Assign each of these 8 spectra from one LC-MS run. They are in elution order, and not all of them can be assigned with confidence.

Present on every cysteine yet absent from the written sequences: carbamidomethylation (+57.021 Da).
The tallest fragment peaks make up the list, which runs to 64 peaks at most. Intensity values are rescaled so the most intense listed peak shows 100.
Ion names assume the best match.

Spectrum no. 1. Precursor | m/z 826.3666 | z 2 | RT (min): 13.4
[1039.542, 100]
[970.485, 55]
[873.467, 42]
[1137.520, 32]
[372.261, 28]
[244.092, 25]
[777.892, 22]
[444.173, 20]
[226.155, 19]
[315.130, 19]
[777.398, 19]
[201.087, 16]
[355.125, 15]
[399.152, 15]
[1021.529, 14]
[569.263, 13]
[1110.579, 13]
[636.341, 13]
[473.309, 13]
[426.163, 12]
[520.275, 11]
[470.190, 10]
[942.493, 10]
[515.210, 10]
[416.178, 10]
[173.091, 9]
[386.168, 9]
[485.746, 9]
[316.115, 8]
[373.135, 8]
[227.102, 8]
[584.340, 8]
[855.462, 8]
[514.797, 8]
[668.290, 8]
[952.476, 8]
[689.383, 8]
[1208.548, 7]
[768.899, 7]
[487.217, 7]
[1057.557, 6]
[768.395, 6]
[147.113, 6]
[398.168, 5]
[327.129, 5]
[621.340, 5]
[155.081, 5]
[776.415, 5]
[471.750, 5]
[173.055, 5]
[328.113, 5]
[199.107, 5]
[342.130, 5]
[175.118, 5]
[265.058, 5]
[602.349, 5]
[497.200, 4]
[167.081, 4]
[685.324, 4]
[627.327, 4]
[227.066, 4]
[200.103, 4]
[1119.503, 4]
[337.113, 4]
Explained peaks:
147.113  y1 +K
372.261  y3 +PK
473.309  y4 +T
602.349  y5 +E
689.383  y6 +S
776.415  y7 +S
873.467  y8 +P
1137.520  y10 +PS(ph)
569.263  y10^2+
1208.548  y11 +A
201.087  b2 +AE
316.115  b3 +D
373.135  b4 +G
444.173  b5 +A
515.210  b6 +A
584.340  y5-H2O
855.462  y8-H2O
942.493  y9-H3PO4
471.750  y9-H3PO4^2+
1039.542  y10-H3PO4
1119.503  y10-H2O
520.275  y10-H3PO4^2+
1110.579  y11-H3PO4
355.125  b4-H2O
426.163  b5-H2O
497.200  b6-H2O
173.091  a2
416.178  a5
487.217  a6
173.055  DG internal
199.107  TP internal
200.103  GAA internal
226.155  PK internal
244.092  DGA internal
265.058  PS(ph) internal
315.130  DGAA internal
Possible identities: {"AEDGAAPS(ph)PSSETPKK": "99%"}
Mass error: +2.9 ppm
Measured neutral mass: 1650.719 Da

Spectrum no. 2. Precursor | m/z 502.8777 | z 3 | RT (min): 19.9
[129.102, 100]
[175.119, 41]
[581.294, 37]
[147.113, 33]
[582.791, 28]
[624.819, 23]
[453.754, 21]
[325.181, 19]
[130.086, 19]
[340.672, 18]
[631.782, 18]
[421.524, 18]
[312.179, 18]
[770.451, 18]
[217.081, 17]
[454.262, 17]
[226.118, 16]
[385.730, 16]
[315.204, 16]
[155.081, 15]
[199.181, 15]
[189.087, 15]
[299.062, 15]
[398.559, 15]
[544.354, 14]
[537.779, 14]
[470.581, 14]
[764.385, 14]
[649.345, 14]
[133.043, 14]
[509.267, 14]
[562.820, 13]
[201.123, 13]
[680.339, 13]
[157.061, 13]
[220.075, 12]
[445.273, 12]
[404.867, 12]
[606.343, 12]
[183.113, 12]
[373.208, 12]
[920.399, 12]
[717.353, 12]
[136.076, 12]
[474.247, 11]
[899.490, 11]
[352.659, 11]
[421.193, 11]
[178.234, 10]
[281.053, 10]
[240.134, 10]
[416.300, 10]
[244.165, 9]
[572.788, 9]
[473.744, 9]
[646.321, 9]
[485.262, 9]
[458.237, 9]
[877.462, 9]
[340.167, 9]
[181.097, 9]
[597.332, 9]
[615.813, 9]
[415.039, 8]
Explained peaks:
175.119  y1 +R
312.179  y2 +H
649.345  y5 +SHL
325.181  y5^2+
764.385  y6 +D
877.462  y7 +L
473.744  y8-H3PO4^2+
509.267  y9-H3PO4^2+
537.779  y10-H3PO4^2+
581.294  y11-H3PO4^2+
624.819  y12-H3PO4^2+
133.043  a1
220.075  a2
474.247  y8-H3PO4^2+ isotope
Possible identities: {"CSSGAS(ph)LDSHLHR": "99%"}
Mass error: +2.0 ppm
Measured neutral mass: 1505.611 Da

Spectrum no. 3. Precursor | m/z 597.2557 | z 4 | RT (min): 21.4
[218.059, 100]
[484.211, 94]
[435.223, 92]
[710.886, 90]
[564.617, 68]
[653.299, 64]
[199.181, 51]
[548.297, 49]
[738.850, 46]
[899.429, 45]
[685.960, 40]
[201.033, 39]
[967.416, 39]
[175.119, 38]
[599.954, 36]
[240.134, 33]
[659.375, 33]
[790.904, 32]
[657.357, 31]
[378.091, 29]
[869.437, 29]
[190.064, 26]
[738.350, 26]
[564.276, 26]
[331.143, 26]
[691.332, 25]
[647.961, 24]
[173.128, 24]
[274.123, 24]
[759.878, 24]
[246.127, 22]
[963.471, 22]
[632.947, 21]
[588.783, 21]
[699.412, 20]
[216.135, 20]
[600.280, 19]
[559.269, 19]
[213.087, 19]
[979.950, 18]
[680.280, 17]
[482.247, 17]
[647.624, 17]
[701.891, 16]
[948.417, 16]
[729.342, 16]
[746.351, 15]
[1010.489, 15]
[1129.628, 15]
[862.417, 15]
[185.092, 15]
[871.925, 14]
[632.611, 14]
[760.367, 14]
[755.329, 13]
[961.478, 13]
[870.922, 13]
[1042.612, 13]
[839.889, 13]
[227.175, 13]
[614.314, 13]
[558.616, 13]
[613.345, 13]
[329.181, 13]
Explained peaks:
175.119  y1 +R
614.314  y10^2+
759.878  y13^2+ +PGH
839.889  y14^2+ +C
948.417  y16^2+ +GC
632.611  y16^3+
685.960  y17^3+ +C
218.059  b2 +GC
331.143  b3 +L
699.412  y6-H3PO4
1129.628  y10-H3PO4
710.886  y13-H3PO4^2+
790.904  y14-H3PO4^2+
870.922  y15-H3PO4^2+
899.429  y16-H3PO4^2+
190.064  a2
378.091  CGC internal
632.947  y16^3+ isotope
Possible identities: {"GCLCGCCPGHSSQKVS(ph)LKDR": "85%", "GCLCGCCPGHSS(ph)QKVSLKDR": "5%", "GCLCGCCPGHS(ph)SQKVSLKDR": "5%"}
Same sequence; the site is what is uncertain.
Mass error: +3.7 ppm
Measured neutral mass: 2384.994 Da

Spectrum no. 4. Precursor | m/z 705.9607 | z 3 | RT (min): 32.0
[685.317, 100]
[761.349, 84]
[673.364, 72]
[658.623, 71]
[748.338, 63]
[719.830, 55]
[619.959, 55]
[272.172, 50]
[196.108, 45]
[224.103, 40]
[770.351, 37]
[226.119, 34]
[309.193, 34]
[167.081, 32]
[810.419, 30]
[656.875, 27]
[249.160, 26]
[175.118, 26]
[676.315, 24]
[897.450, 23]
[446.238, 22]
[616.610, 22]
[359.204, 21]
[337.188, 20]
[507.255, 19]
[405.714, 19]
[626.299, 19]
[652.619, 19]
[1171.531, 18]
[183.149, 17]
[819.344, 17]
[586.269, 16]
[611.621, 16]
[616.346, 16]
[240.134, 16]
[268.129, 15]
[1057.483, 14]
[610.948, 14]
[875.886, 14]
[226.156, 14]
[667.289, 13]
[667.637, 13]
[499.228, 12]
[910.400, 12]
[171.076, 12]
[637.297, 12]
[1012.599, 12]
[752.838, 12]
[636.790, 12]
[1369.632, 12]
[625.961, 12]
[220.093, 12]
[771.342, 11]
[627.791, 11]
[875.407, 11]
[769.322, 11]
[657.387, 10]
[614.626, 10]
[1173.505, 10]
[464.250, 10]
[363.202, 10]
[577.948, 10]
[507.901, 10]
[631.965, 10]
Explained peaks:
175.118  y1 +R
359.204  y3 +PS
446.238  y4 +S
616.346  y6 +GL
673.364  y7 +G
337.188  y7^2+
810.419  y8 +H
405.714  y8^2+
897.450  y9 +S
1057.483  y10 +C
1171.531  y11 +N
586.269  y11^2+
636.790  y12^2+ +T
1369.632  y13 +P
685.317  y13^2+
819.344  y15^2+ +TS(ph)
875.886  y16^2+ +L
616.610  y17^3+ +P
627.791  y12-H2O^2+
676.315  y13-H2O^2+
719.830  y14-H3PO4^2+
770.351  y15-H3PO4^2+
171.076  b2-H3PO4
268.129  b3-H3PO4
637.297  y12^2+ isotope
Possible identities: {"TS(ph)PLTS(ph)PTNCSHGGLSPSR": "90%", "T(ph)SPLTS(ph)PTNCSHGGLSPSR": "10%"}
Same sequence; the site is what is uncertain.
Mass error: +5.2 ppm
Measured neutral mass: 2114.860 Da

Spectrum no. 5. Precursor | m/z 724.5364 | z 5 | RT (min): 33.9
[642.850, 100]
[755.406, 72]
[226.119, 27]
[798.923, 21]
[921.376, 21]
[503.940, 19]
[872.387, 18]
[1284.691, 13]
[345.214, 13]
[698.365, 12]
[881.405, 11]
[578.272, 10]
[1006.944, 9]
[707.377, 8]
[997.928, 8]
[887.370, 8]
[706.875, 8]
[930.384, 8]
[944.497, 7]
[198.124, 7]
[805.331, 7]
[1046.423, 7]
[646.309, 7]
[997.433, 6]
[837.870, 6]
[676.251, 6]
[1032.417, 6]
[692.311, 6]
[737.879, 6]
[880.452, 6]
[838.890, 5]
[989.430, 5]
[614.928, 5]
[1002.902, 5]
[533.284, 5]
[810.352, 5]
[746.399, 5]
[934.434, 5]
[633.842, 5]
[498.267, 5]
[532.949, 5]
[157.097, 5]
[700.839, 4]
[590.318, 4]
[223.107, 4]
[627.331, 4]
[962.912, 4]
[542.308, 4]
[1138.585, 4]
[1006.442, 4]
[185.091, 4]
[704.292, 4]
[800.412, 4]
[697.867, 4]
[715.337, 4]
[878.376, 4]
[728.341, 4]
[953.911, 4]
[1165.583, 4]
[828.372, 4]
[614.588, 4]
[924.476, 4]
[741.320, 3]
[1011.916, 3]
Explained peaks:
345.214  y3 +PTK
533.284  y5 +TS
590.318  y6 +G
944.497  y10
1284.691  y13 +PSR
642.850  y13^2+
706.875  y14^2+ +Q
755.406  y15^2+ +P
503.940  y15^3+
798.923  y16^2+ +S
532.949  y16^3+
880.452  y17^2+ +Y
676.251  b5
805.331  b15^2+
930.384  b17^2+ +YS
1011.916  b18^2+ +Y
633.842  y13-H2O^2+
697.867  y14-H2O^2+
698.365  y14-NH3^2+
746.399  y15-H2O^2+
578.272  b5-H3PO4
934.434  b8-H3PO4
704.292  b12-NH3^2+
692.311  b13-H3PO4^2+
837.870  b16-H3PO4^2+
881.405  b17-H3PO4^2+
921.376  b17-H2O^2+
962.912  b18-H3PO4^2+
1002.902  b18-H2O^2+
1006.442  b19-H3PO4^2+
1046.423  b19-H2O^2+
157.097  PS-CO internal
185.091  PS internal
198.124  PQ-CO internal
226.119  PQ internal
707.377  y14^2+ isotope
1006.944  b19-H3PO4^2+ isotope
Possible identities: {"KQHS(ph)DPVCPSHAGAGYSYSPQPSRPGSLGTSPTK": "85%", "other": "15%"}
Mass error: +2.7 ppm
Measured neutral mass: 3617.646 Da

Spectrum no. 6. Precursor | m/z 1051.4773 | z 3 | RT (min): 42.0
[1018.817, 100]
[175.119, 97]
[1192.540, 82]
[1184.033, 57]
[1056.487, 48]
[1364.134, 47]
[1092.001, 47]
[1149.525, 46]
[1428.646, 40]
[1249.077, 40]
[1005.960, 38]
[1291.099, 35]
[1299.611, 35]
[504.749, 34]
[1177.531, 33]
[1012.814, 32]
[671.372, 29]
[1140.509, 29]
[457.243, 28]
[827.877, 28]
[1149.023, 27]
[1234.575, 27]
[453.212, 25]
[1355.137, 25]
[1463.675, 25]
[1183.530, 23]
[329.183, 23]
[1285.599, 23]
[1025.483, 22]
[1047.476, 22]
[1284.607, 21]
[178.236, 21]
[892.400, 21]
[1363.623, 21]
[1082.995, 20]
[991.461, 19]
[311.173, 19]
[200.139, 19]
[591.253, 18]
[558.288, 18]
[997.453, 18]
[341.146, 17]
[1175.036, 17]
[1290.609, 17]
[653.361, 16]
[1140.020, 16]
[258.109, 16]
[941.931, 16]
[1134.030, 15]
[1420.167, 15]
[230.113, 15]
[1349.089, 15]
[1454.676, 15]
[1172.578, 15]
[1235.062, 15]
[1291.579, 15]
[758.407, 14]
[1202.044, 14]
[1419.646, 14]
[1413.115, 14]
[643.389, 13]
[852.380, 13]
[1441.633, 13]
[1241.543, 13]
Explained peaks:
175.119  y1 +R
453.212  y3 +YD
1241.543  y24^2+
200.139  b2 +KA
329.183  b3 +E
457.243  b5 +GA
558.288  b6 +T
671.372  b7 +L
758.407  b8 +S
1172.578  b13
852.380  y8-H3PO4
504.749  y9-H3PO4^2+
827.877  y16-H3PO4^2+
892.400  y17-H3PO4^2+
941.931  y18-H3PO4^2+
1005.960  y20-H3PO4^2+
1056.487  y21-H3PO4^2+
1092.001  y22-H3PO4^2+
1149.023  y23-H3PO4^2+
1192.540  y24-H3PO4^2+
1249.077  y25-H3PO4^2+
1299.611  y26-H3PO4^2+
1363.623  y28-H3PO4^2+
1463.675  y30-H3PO4^2+
311.173  b3-H2O
653.361  b7-H2O
1018.817  precursor-H3PO4^3+
230.113  GAT internal
258.109  AEG internal
1149.525  y23-H3PO4^2+ isotope
1364.134  y28-H3PO4^2+ isotope
Possible identities: {"KAEGATLSNATGAVESTSQAGDRGSVSS(ph)YDR": "50%", "KAEGATLSNATGAVESTSQAGDRGSVS(ph)SYDR": "30%", "KAEGATLSNATGAVESTSQAGDRGS(ph)VSSYDR": "15%"}
Same sequence; the site is what is uncertain.
Measured neutral mass: 3151.410 Da

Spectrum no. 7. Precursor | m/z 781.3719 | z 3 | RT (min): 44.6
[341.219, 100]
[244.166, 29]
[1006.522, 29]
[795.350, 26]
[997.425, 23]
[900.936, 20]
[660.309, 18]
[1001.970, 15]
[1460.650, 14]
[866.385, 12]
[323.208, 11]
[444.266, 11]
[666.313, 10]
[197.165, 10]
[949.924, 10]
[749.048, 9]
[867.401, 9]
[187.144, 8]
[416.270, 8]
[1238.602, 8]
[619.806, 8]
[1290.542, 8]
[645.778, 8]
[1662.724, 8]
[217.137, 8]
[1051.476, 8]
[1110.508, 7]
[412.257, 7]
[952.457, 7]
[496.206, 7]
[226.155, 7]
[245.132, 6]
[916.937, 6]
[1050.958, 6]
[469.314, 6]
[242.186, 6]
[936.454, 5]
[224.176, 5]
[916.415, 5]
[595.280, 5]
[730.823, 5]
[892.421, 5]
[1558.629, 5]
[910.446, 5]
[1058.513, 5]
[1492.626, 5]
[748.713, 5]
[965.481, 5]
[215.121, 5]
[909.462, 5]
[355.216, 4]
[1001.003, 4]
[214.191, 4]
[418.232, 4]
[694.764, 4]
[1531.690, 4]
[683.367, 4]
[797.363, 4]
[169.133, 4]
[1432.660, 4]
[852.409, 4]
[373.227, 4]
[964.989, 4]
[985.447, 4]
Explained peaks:
244.166  y2 +PK
341.219  y3 +P
412.257  y4 +A
683.367  y7 +GDV
909.462  y9 +PE
1006.522  y10 +P
949.924  y17^2+
985.447  y18^2+ +A
1050.958  y19^2+ +M
242.186  b2 +KI
373.227  b3 +M
444.266  b4 +A
226.155  y2-H2O
323.208  y3-H2O
852.409  y16-H3PO4^2+
900.936  y17-H3PO4^2+
936.454  y18-H3PO4^2+
1001.970  y19-H3PO4^2+
1058.513  y20-H3PO4^2+
224.176  b2-H2O
355.216  b3-H2O
1238.602  b11-H3PO4
619.806  b11-H3PO4^2+
867.401  b16-H3PO4^2+
916.937  b17-H3PO4^2+
952.457  b18-H3PO4^2+
214.191  a2
416.270  a4
748.713  precursor-H3PO4^3+
217.137  IM-CO internal
245.132  IM internal
496.206  PPEGD internal
749.048  precursor-H3PO4^3+ isotope
Possible identities: {"KIMAPPERDMS(ph)PPEGDVAPPK": "99%"}
Mass error: +3.9 ppm
Measured neutral mass: 2341.094 Da

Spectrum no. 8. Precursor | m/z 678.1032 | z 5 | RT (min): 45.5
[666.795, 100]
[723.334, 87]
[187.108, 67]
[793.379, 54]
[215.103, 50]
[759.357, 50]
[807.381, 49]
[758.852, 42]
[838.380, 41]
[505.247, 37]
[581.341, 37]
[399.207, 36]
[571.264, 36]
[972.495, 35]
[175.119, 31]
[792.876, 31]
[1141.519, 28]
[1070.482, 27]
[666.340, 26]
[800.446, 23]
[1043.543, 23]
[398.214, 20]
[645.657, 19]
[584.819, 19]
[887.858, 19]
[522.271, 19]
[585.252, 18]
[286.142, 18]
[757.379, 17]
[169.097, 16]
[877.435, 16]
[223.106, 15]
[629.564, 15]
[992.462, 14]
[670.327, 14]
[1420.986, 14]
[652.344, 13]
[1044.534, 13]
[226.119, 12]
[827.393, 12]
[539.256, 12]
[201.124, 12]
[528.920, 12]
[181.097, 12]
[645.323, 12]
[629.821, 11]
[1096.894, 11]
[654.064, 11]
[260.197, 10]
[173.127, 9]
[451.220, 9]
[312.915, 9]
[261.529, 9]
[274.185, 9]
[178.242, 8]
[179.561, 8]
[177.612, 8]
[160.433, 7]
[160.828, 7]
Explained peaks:
175.119  y1 +R
399.207  y6^2+
505.247  y8^2+ +PD
585.252  y9^2+ +C
666.795  y10^2+ +Y
723.334  y11^2+ +L
758.852  y12^2+ +A
807.381  y13^2+ +P
398.214  b4
584.819  b11^2+
666.340  b12^2+ +Y
992.462  y8-NH3
838.380  b15-H3PO4^2+
286.142  GDI internal
759.357  y12^2+ isotope
Possible identities: {"SGPRPPYKGDIYCS(ph)DPALYCPDEREHAR": "70%", "SGPRPPYKGDIY(ph)CSDPALYCPDEREHAR": "15%", "SGPRPPY(ph)KGDIYCSDPALYCPDEREHAR": "5%"}
Same sequence; the site is what is uncertain.
Measured neutral mass: 3385.480 Da

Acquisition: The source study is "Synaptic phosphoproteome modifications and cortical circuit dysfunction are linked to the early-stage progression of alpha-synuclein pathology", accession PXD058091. The sample is from Mus musculus. Sample conditions: strain: C57; material: sensorimotor cortex homogenate; treatment: monomeric alpha-synuclein (control); time: 3 months post-injection; extract: phosphopeptide enrichment (PolyMAC). Proteins were subjected to digestion with trypsin. Acquisition details: instrument Orbitrap Fusion Lumos, fragmentation HCD.